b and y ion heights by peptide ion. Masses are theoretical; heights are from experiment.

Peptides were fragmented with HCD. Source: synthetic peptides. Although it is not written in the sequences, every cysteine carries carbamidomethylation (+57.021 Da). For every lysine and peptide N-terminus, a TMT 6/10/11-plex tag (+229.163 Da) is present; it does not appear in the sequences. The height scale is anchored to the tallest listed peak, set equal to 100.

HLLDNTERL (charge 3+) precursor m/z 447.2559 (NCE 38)
184.118:8 [b1++] 240.660:3 [b2++] 288.203:6 [y2+] 354.716:5 [b4++] 367.229:100 [b1+]
417.246:6 [y3+] 480.313:38 [b2+] 518.293:7 [y4+] 593.397:2 [b3+] 632.336:14 [y5+]
708.424:2 [b4+] 747.363:18 [y6+] 860.447:3 [y7+]

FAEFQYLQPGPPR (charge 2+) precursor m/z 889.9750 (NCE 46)
175.119:23 [y1+] 272.172:9 [y2+] 369.224:18 [y3+] 377.239:71 [b1+] 426.246:8 [y4+]
448.276:48 [b2+] 523.299:48 [y5+] 577.318:100 [b3+] 651.357:5 [y6+] 724.387:42 [b4+]
764.441:6 [y7+] 852.445:55 [b5+] 927.505:5 [y8+] 1015.509:13 [b6+] 1055.563:3 [y9+]
1128.593:3 [b7+] 1202.632:4 [y10+] 1331.674:1 [y11+] 1402.711:3 [y12+]

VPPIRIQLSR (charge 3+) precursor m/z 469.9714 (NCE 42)
175.119:29 [y1+] 262.151:5 [y2+] 329.239:100 [b1+] 375.235:7 [y3+] 386.743:1 [y6++]
396.768:9 [b5++] 426.291:8 [b2+] 443.285:1 [y7++] 453.310:2 [b6++] 491.811:9 [y8++]
503.294:12 [y4+] 517.340:12 [b7++] 540.338:56 [y9++] 573.882:2 [b8++] 616.378:19 [y5+]
636.428:4 [b4+] 982.616:1 [y8+] 1079.668:1 [y9+]

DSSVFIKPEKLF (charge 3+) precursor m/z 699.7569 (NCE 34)
345.197:54 [b1+] 519.261:16 [b3+] 610.394:23 [y6++] 618.374:100 [b7++] 636.428:22 [y3+]
666.936:10 [y7++] 731.421:19 [b9++] 740.471:20 [y8++] 765.398:31 [b5+] 833.521:16 [y10++]
862.524:88 [y5+] 877.037:24 [y11++] 878.482:18 [b6+] 1219.781:10 [y6+] 1235.740:5 [b7+]

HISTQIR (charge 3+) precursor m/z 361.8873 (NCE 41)
175.119:49 [y1+] 184.118:17 [b1++] 284.176:4 [b3++] 288.203:13 [y2+] 359.216:8 [y6++]
367.229:100 [b1+] 416.262:12 [y3+] 480.313:5 [b2+] 517.309:15 [y4+] 604.341:22 [y5+]

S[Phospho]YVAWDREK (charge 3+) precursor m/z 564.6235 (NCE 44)
331.213:100 [y3++] 376.276:99 [y1+] 388.727:8 [y4++] 397.169:24 [b1+] 481.766:10 [y5++]
505.318:67 [y2+] 517.285:21 [y6++] 560.232:4 [b2+] 566.819:21 [y7++] 648.351:13 [y8++]
659.300:24 [b3+] 661.419:9 [y3+] 730.337:10 [b4+] 776.446:4 [y4+] 962.526:4 [y5+]
1033.563:9 [y6+] 1132.631:5 [y7+]

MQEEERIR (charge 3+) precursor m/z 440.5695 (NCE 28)
175.119:24 [y1+] 222.656:18 [y3++] 287.177:100 [y4++] 351.698:29 [y5++] 361.211:18 [b1+]
489.269:12 [b2+] 516.753:18 [b6++] 573.295:12 [b7++] 618.312:24 [b3+] 747.354:29 [b4+]

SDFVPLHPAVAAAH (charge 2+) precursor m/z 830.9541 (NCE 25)
156.077:18 [y1+] 227.114:7 [y2+] 298.151:7 [y3+] 317.202:1 [b1+] 369.188:12 [y4+]
432.229:11 [b2+] 468.257:5 [y5+] 513.284:12 [b7++] 561.811:3 [b8++] 579.298:6 [b3+]
597.329:15 [b9++] 636.346:31 [y7+] 646.864:27 [b10++] 678.366:26 [b4+] 682.382:39 [b11++]
717.901:70 [b12++] 753.419:100 [b13++] 773.405:3 [y8+] 888.503:11 [b6+] 983.542:15 [y10+]
1025.562:31 [b7+] 1193.652:3 [b9+] 1229.679:4 [y12+] 1292.720:5 [b10+] 1363.757:3 [b11+]
1434.794:2 [b12+] 1505.831:5 [b13+]

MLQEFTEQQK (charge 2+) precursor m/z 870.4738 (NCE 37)
361.211:100 [b1+] 376.276:50 [y1+] 474.295:54 [b2+] 504.334:33 [y2+] 602.353:49 [b3+]
632.393:32 [y3+] 731.396:54 [b4+] 761.435:19 [y4+] 862.483:29 [y5+] 878.464:25 [b5+]
979.512:15 [b6+] 1009.552:21 [y6+] 1108.555:18 [b7+] 1138.594:13 [y7+] 1236.613:10 [b8+]
1266.653:9 [y8+] 1364.672:5 [b9+] 1379.737:10 [y9+]